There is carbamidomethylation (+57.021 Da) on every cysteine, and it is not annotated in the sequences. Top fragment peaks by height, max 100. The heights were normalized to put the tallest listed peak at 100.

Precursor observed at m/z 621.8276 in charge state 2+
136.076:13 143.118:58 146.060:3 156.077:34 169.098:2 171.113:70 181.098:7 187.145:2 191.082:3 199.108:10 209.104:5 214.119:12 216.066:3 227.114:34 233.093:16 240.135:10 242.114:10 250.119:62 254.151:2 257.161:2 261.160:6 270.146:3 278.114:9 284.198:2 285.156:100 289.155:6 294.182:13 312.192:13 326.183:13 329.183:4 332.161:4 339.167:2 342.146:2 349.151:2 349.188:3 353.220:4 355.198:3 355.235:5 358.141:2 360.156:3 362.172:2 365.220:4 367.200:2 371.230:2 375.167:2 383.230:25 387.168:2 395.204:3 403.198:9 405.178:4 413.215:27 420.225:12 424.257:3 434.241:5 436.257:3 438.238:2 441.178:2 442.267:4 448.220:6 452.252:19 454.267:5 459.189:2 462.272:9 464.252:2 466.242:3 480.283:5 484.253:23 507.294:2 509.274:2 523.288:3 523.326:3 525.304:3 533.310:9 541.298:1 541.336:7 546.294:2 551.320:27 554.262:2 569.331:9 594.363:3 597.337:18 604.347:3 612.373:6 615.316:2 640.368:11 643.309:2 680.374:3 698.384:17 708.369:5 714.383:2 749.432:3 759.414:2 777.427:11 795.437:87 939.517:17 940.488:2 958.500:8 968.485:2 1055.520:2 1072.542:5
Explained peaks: y1 +H (156.08), y2 +A (227.11), y3 +V (326.18), y4 +S (413.22), y5 +A (484.25), y6 +L (597.34), y7 +T (698.38), y8 +P (795.44), y9 +Y (958.50), y10 +N (1072.54), b2 +AV (171.11), b3 +N (285.16), b4 +Y (448.22), y2-H2O (209.10), y4-H2O (395.20), y5-H2O (466.24), y7-H2O (680.37), y8-H2O (777.43), y9-H2O (940.49), y10-NH3 (1055.52), a2 (143.12), a3 (257.16), a4 (420.23), int PT-H2O (181.10), int PT (199.11), int VN (214.12), int NY-CO (250.12), int NY (278.11), int PTL-H2O (294.18), int PTL (312.19), int ASVA (329.18), int YPT (362.17), int LASV (371.23), int NYP (375.17), int PTLA (383.23), int PTLASV (569.33), immonium Y (136.08)
Putative peptide: AVNYPTLASVAH
Estimated probability: 0.99
PTMs: none | Formula: C56H87N15O17 | Monoisotopic mass: 1241.6404 Da | Mass error: +0.2 ppm | Intensity explained: 71% | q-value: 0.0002 | Source protein: Large ribosomal subunit protein uL10 (rplp-0, Q93572) | Residues: 228-239 | Organism: Caenorhabditis elegans

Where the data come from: Source organism: Caenorhabditis elegans. Conditions of this sample: strain: syp-4::ha(ie29); gfp::cosa-1(meIs8); genotype: HA-tagged SYP-4, GFP-tagged COSA-1; material: meiotic nuclei from germline; time: young adult (48 hours after L1); medium: peptone-enriched nematode growth medium with E. coli OP50; treatment: bait: anti-HA antibody (SYP-4::HA); extract: anti-HA immunoprecipitation, in-gel digestion. enzyme=chymotrypsin.